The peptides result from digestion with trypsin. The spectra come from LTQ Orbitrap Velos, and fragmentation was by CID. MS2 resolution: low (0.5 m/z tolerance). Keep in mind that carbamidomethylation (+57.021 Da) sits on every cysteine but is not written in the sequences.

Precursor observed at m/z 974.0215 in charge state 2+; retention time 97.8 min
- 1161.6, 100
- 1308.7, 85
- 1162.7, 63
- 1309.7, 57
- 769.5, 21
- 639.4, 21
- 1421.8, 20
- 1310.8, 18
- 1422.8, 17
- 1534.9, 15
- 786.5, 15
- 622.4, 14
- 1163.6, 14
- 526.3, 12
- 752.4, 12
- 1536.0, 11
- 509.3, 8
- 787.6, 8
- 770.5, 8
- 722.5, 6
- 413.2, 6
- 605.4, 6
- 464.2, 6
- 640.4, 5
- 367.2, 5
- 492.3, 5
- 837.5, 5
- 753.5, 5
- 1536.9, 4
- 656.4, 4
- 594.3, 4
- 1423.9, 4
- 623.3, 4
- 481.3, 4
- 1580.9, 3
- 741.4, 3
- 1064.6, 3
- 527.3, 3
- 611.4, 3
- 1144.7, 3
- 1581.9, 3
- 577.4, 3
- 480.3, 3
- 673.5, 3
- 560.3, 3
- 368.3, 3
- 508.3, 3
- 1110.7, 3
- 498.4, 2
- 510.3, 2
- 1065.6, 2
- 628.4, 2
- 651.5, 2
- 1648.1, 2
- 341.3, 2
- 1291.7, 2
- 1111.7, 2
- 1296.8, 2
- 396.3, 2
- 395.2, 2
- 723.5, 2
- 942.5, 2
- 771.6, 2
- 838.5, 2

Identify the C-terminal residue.
Residue: lysine (K).

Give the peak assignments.
y3 at 367.2; b4-H2O at 395.2; b4 at 413.2; y4 at 480.3; a5 at 498.4; b5-H2O at 508.3; b5-NH3 at 509.3; b5-NH3 13C at 510.3; b5 at 526.3; b5 13C at 527.3; y5-NH3 at 577.4; y5 at 594.3; a6 at 611.4; b6-NH3 at 622.4; b6-NH3 13C at 623.3; b6 at 639.4; b6 13C at 640.4; y6 at 651.5; y7 at 722.5; y7 13C at 723.5; b7-NH3 at 769.5; b7-NH3 13C at 770.5; b7 at 786.5; b7 13C at 787.6; y8 at 837.5; y8 13C at 838.5; y10 at 1064.6; y10 13C at 1065.6; b10 at 1110.7; b10 13C at 1111.7; y11-NH3 at 1144.7; y11 at 1161.6; y11 13C at 1162.7; b12 at 1296.8; y12 at 1308.7; y12 13C at 1309.7; y13 at 1421.8; y13 13C at 1422.8; y14 at 1534.9; y14 13C at 1536.0; b15 at 1580.9; b15 13C at 1581.9

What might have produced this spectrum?
NANILIFPNLDAGNIGYK
Confidence: firm, 99%

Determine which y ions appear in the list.
y3, y4, y5, y6, y7, y8, y10, y11, y12, y13 and y14.

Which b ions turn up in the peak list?
b4, b5, b6, b7, b10, b12 and b15.

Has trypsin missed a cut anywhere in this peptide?
Missed cleavages: none.